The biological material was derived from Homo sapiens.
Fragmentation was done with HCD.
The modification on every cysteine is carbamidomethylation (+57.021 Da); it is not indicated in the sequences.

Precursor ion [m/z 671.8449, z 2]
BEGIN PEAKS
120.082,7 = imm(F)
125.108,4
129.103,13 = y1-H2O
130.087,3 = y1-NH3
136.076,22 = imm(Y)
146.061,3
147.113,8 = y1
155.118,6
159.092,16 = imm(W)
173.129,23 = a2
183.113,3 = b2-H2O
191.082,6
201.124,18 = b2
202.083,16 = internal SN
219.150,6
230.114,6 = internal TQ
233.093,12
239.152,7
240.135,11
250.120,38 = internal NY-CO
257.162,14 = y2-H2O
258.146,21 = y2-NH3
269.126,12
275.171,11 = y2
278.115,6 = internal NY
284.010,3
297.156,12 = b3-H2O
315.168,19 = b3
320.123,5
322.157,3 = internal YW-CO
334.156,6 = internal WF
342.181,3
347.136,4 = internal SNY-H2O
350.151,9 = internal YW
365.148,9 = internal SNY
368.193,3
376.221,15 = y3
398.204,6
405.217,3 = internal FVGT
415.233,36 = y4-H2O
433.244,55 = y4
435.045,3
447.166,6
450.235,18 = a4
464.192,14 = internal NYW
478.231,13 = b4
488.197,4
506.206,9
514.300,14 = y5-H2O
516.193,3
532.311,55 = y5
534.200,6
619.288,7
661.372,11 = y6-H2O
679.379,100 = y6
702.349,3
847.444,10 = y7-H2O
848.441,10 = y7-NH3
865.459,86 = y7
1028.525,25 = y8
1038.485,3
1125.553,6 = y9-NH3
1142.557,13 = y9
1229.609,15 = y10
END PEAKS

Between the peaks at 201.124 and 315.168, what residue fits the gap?
A gap of 114.044 fits asparagine (N), residue mass 114.043.

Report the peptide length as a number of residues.
The peptide has 11 residues.

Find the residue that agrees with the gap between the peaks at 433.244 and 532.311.
Taking the difference yields 99.067, in agreement with valine (V), residue mass 99.068.

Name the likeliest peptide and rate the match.
LSNYWFVGTQK [near certain]

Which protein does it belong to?
Germ cell-specific gene 1 protein (GSG1, Q2KHT4), residues 34 to 44.

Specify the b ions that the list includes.
b2, b3 and b4.

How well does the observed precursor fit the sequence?
Error in ppm: +2.6 (calculated m/z 671.8431).

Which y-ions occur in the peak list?
y1, y2, y3, y4, y5, y6, y7, y8, y9 and y10.